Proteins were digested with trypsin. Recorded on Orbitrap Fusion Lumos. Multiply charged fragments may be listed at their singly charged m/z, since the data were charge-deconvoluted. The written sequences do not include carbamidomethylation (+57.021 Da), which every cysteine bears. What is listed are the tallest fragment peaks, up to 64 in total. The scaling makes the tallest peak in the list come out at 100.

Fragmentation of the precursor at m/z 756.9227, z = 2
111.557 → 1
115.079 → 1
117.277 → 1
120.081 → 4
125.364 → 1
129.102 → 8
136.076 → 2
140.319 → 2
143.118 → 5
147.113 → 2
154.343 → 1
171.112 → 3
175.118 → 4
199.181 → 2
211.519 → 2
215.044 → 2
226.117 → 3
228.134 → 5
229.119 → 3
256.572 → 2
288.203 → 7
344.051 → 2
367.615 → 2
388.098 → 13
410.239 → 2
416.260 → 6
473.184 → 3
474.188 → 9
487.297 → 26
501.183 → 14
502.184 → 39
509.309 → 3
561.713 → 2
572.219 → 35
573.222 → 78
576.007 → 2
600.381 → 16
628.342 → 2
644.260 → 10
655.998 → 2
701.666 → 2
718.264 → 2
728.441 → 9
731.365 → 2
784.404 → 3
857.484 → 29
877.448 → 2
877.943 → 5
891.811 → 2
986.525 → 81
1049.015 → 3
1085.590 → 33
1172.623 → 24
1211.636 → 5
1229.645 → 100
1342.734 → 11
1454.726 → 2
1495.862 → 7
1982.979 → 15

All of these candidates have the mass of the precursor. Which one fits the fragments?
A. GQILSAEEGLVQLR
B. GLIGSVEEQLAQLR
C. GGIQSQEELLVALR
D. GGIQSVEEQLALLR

Choose B, GLIGSVEEQLAQLR. Matched b and y fragment ions: 3 for A, 13 for B, 3 for C and 3 for D.

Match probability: 0.99
Assignments:
1229.65	y11+
986.53	y8+
1085.59	y9+
857.48	y7+
487.30	y4+
1172.62	y10+
600.38	y5+
1342.73	y12+
728.44	y6+
288.20	y2+
416.26	y3+
143.12	a2+
1211.64	y11-H2O+
175.12	y1+
509.31	b6-H2O+
229.12	int(VE)
171.11	b2+
410.24	b5-H2O+